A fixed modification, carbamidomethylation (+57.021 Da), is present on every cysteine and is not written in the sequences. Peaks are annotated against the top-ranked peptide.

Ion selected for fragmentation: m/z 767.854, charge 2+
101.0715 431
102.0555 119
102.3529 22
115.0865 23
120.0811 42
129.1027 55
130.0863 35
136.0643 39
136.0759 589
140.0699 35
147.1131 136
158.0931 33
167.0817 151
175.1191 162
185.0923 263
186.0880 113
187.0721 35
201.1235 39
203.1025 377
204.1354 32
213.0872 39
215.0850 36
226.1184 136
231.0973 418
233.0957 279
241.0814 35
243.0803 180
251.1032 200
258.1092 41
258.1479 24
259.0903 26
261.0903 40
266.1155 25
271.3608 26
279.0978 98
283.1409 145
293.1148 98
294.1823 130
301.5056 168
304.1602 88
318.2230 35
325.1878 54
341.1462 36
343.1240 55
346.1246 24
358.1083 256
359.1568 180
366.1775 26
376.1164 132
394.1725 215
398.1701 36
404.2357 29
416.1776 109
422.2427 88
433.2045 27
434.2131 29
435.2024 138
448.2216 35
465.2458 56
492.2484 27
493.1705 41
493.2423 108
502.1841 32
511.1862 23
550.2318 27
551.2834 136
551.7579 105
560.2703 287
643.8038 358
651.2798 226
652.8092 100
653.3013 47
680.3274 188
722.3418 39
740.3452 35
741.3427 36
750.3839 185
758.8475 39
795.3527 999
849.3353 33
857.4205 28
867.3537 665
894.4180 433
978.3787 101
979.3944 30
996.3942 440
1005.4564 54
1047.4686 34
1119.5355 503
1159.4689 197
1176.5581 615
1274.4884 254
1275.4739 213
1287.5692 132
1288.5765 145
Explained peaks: 795.35 y6+ | 1176.56 y10+ | 1119.54 y9+ | 894.42 y7+ | 101.07 immonium Q | 231.10 b2+ | 203.10 a2+ | 643.80 y11-H2O++ | 560.27 y9++ | 680.33 y5+ | 359.16 b3+ | 283.14 QGP internal | 147.11 y1+ | 551.28 y4+ | 226.12 PQ internal | 294.18 y2+ | 102.06 immonium E | 186.09 QG internal | 416.18 b4+ | 551.76 y9-NH3++ | 652.81 y11++ | 422.24 y3+ | 129.10 y1-H2O+ | 325.19 PQV internal | 1005.46 y8-NH3+ | 120.08 immonium F | 258.11 EQ internal | 213.09 b2-H2O+ | 722.34 b7-H2O+ | 758.85 prec-H2O++ | 398.17 b4-H2O+ | 341.15 b3-H2O+ | 130.09 y1-NH3+ | 158.09 QG-CO internal
Call: TEQGPQVDEEQFK
Posterior probability: 99%
Alternative assignments: -
Modifications: none
Intensity explained: 49%
Bonds covered: 10 of 12
Taxon: Gallus gallus
Order not fixed by the main ion series: T1-E2, P5-Q6

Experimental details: Conditions of this sample: organism: Gallus gallus; fraction: high-pH fraction 7. The enzyme used for digestion was trypsin. Tandem mass spectra were obtained on Q Exactive by means of HCD fragmentation.